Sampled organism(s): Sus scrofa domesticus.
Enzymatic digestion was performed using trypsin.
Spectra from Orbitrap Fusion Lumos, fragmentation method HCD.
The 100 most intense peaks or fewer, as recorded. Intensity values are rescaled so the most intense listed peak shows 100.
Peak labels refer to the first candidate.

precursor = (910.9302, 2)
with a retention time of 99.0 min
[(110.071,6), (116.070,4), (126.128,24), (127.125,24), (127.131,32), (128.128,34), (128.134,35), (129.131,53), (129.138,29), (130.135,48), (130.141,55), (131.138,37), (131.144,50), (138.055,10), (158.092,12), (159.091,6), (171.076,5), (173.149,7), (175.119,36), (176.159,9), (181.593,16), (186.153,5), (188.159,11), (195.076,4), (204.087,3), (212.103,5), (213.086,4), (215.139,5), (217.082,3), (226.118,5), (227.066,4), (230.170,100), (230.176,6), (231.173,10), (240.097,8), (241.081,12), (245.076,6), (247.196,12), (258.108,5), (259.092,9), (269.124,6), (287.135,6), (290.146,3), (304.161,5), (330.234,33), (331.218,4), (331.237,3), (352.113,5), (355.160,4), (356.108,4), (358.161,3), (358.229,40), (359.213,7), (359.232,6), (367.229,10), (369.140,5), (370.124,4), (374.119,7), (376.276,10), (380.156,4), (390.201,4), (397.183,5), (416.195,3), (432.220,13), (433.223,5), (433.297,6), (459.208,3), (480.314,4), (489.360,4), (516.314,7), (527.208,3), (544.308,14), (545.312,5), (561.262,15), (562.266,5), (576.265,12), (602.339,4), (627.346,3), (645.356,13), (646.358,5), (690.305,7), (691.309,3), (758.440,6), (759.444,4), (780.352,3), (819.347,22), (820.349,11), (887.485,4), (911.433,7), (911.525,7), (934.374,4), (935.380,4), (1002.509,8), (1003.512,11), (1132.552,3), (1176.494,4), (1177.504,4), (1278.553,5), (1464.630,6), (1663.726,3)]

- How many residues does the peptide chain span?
  The peptide has 12 residues.

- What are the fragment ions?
  175.119 [y1], 304.161 [y2], 432.220 [y3], 561.262 [y4], 690.305 [y5], 819.347 [y6], 934.374 [y7], 1176.494 [y9], 358.229 [b1], 544.308 [b2], 645.356 [b3], 758.440 [b4], 887.485 [b5], 1002.509 [b6], 158.092 [y1-NH3], 287.135 [y2-NH3], 627.346 [b3-H2O], 330.234 [a1], 516.314 [a2], 356.108 [internal EDE-H2O], 358.161 [internal LED], 374.119 [internal EDE], 459.208 [internal TLED], 159.091 [imm W], 230.170 [cleaved tag], 126.128 [reporter], 127.125 [reporter], 127.131 [reporter], 128.128 [reporter], 128.134 [reporter], 129.131 [reporter], 129.138 [reporter], 130.135 [reporter], 130.141 [reporter], 131.138 [reporter], 131.144 [reporter], 231.173 [cleaved tag M+1], 331.237 [a1 M+1], 359.232 [b1 M+1], 433.223 [y3 M+1], 545.312 [b2 M+1], 562.266 [y4 M+1], 646.358 [b3 M+1], 691.309 [y5 M+1], 759.444 [b4 M+1], 820.349 [y6 M+1], 935.380 [y7 M+1], 1177.504 [y9 M+1]

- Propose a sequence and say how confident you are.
  [+229.1629]-QWTLEDEEEQER
Posterior probability: 0.99

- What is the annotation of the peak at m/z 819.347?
  m/z 819.347: y6, the last 6 residues (EEEQER), charge 1+.

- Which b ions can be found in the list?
  b1, b2, b3, b4, b5 and b6.

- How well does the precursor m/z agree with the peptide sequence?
  Calculated m/z: 910.9286; error: +1.7 ppm.

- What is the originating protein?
  Ladinin 1 (A0A8D1VGL3), residues 78 to 89; it is shared, with other genes numbering 34.